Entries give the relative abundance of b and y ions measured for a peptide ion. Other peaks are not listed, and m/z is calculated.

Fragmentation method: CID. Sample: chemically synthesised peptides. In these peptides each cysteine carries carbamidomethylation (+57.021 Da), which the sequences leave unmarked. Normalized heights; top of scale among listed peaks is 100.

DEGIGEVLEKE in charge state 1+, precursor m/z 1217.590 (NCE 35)
518.2820 2 y4
700.3148 26 b7
813.3989 96 b8
942.4415 100 b9
973.5201 2 y9
1070.5364 56 b10
1102.5626 5 y10

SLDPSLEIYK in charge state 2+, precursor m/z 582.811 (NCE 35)
201.1234 27 b2
310.1761 3 y2
316.1503 47 b3
413.2031 1 b4
423.2602 3 y3
425.2395 19 y7^2
482.7529 57 y8^2
539.2950 2 y9^2
552.3028 5 y4
613.3192 2 b6
665.3868 2 y5
742.3618 2 b7
752.4189 4 y6
849.4716 100 y7
855.4458 3 b8
964.4986 93 y8
1018.5092 3 b9

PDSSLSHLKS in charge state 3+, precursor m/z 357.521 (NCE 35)
106.0499 6 y1
213.0870 22 b2
234.1448 13 y2
242.6475 25 y4^2
286.1635 21 y5^2
300.1190 17 b3
342.7056 14 y6^2
347.2289 22 y3
362.6667 6 b7^2
386.2216 9 y7^2
387.1510 16 b4
419.2087 8 b8^2
429.7376 64 y8^2
483.2562 52 b9^2
484.2878 29 y4
487.2511 100 y9^2
500.2351 13 b5
571.3198 16 y5
587.2672 3 b6
684.4039 5 y6
724.3260 3 b7
771.4359 5 y7
837.4101 1 b8

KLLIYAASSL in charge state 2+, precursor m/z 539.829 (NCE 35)
219.1339 22 y2
242.1863 2 b2
306.1660 29 y3
316.2125 2 b5^2
355.2704 18 b3
377.2031 13 y4
387.2496 2 b7^2
430.7657 9 b8^2
448.2402 49 y5
468.3544 100 b4
474.2816 84 b9^2
611.3035 76 y6
631.4178 53 b5
702.4549 27 b6
724.3876 21 y7
773.4920 63 b7
837.4716 6 y8
860.5240 47 b8
947.5560 43 b9

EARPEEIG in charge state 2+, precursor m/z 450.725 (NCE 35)
189.1234 16 y2
201.0870 9 b2
318.1660 1 y3
350.6848 5 y6^2
357.1881 7 b3
386.2034 13 y7^2
413.2087 100 b7^2
544.2613 6 y5
583.2834 2 b5
700.3624 24 y6
712.3260 34 b6

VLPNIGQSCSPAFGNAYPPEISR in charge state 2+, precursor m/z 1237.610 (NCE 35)
375.2350 1 y3
661.3304 1 y12^2
698.3832 80 y6
722.4196 2 b7
753.3728 2 y14^2
861.4465 10 y7
932.4836 4 y8
940.9334 1 y17^2
969.4822 2 b9
1025.9862 4 y19^2
1046.5265 2 y9
1056.5143 6 b10
1083.0077 2 y20^2
1103.5480 10 y10
1131.5341 100 y21^2
1153.5670 1 b11
1188.0760 4 y22^2
1224.6041 2 b12
1250.6165 5 y11
1321.6536 3 y12
1371.6726 6 b13
1418.7063 13 y13
1505.7383 6 y14
1542.7369 3 b15
1613.7740 8 b16
1665.7689 2 y15
1752.8010 9 y16
1776.8374 58 b17
1880.8596 1 y17
1937.8810 7 y18

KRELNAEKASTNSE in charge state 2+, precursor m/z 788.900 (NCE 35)
285.2033 7 b2
414.2459 12 b3
468.7171 2 y9^2
485.2774 8 b8^2
520.7960 30 b9^2
527.3300 19 b4
537.2151 12 y5
564.3120 20 b10^2
608.2522 6 y6
614.8359 7 b11^2
641.3729 33 b5
712.4100 75 b6
715.3734 18 b13^2
724.8524 26 y13^2
736.3472 51 y7
841.4526 100 b7
865.3898 6 y8
936.4269 10 y9
969.5476 90 b8
1040.5847 99 b9
1050.4698 14 y10
1127.6167 19 b10
1163.5538 4 y11
1292.5964 2 y12

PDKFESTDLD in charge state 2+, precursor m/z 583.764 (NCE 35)
213.0870 6 b2
247.1288 19 y2
309.1501 1 b5^2
341.1819 11 b3
352.6661 5 b6^2
362.1558 4 y3
403.1900 2 b7^2
460.7034 47 b8^2
463.2035 6 y4
477.7244 9 y8^2
488.2504 12 b4
517.2455 100 b9^2
535.2379 25 y9^2
550.2355 19 y5
617.2930 39 b5
679.2781 4 y6
704.3250 14 b6
805.3727 15 b7
826.3465 11 y7
920.3996 46 b8
954.4415 27 y8
1033.4836 7 b9
1069.4684 6 y9